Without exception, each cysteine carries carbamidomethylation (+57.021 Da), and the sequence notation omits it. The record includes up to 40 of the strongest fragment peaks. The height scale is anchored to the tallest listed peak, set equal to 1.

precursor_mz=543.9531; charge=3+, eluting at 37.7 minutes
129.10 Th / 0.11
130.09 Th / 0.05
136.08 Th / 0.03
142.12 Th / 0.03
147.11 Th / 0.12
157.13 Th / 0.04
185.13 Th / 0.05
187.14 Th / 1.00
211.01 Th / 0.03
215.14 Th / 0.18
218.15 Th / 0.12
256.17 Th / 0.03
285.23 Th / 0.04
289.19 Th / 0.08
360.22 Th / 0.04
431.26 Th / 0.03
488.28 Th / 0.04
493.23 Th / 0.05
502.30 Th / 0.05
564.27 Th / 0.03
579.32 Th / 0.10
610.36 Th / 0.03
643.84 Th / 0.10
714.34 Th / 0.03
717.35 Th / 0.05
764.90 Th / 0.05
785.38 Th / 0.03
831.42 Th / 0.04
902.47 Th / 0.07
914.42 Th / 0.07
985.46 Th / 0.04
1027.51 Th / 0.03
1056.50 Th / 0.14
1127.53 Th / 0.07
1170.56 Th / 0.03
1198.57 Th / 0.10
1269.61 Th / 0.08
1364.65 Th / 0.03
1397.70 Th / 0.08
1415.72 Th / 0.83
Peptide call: TLEEVRAEAEAAAAAK
Assignment confidence: 0.99
Modifications: none; Molecular formula: C68H116N20O26; Precursor mass error: +0.3 ppm; Explained intensity: 72%; Residues the ladder does not order: V5-A7, E8-E10
Assignments:
147.11	y1
218.15	y2
289.19	y3
360.22	y4
431.26	y5
502.30	y6
831.42	y9
579.32	y12(2+)
643.84	y13(2+)
1415.72	y14
764.90	y15(2+)
215.14	b2
129.10	y1-H2O
130.09	y1-NH3
1397.70	y14-H2O
187.14	a2

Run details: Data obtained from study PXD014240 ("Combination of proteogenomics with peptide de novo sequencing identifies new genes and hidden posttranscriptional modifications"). Sample source (organism): Sordaria macrospora. The sample: strain: R19027 (wild type); genotype: wild type; genome: PRJNA391581; material: mycelium; time: 7 days; medium: BMM liquid medium; method: trypsin digestion, pH 8. Cleavage enzyme: trypsin.